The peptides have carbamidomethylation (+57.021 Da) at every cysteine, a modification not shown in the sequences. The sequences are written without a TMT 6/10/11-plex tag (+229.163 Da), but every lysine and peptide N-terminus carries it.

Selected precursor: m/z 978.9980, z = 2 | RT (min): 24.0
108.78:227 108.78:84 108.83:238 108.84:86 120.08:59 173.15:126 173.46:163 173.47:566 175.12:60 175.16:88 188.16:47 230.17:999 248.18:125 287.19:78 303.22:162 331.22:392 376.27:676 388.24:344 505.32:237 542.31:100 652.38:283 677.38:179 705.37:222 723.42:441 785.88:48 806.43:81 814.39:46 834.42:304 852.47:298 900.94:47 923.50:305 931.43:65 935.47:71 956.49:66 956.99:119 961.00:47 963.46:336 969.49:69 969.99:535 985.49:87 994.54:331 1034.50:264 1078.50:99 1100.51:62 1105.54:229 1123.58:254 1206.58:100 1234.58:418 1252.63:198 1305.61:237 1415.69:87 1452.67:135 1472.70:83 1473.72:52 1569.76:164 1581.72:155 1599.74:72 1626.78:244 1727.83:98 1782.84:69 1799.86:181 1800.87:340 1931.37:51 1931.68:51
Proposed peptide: TGPGYEEAAEAFEK, probability 99%
Modified residues: only the fixed ones
Elemental formula: C82[13C]8H135N17[15N]2O29
Monoisotopic mass: 1955.9882 Da
Precursor mass error: -3.5 ppm
Share of listed intensity explained: 71%
Protein match: Mitochondrial import receptor subunit-like protein (CTHT_0062880, G0SE88)
Protein positions: 310-323
Stretches of unproven order: none
Peak annotations:
immonium F: 120.08
cleaved tag: 230.17
a1: 303.22
b1: 331.22
y1: 376.27
b2: 388.24
y2: 505.32
b4: 542.31
y3: 652.38
a5: 677.38
b5: 705.37
y4: 723.42
a6: 806.43
b6: 834.42
y5: 852.47
y6: 923.50
a7: 935.47
b7: 963.46
prec-H2O^2: 969.99
y7: 994.54
b8: 1034.50
b9: 1105.54
y8: 1123.58
a10: 1206.58
b10: 1234.58
y9: 1252.63
b11: 1305.61
y10: 1415.69
b12: 1452.67
y11: 1472.70
y12: 1569.76
b13: 1581.72
y13: 1626.78

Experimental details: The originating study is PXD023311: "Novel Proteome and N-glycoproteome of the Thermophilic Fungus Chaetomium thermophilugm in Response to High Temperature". The sample comes from Thermochaetoides thermophila. Sample details: strain: CGMCC 3.17990; material: mycelium; medium: CCM medium; time: 3 days growth; temperature: 30, 50 and 55 °C mixed in one TMT set; fraction: 4. Proteins were digested with trypsin. Acquisition details: instrument Q Exactive Plus, fragmentation HCD.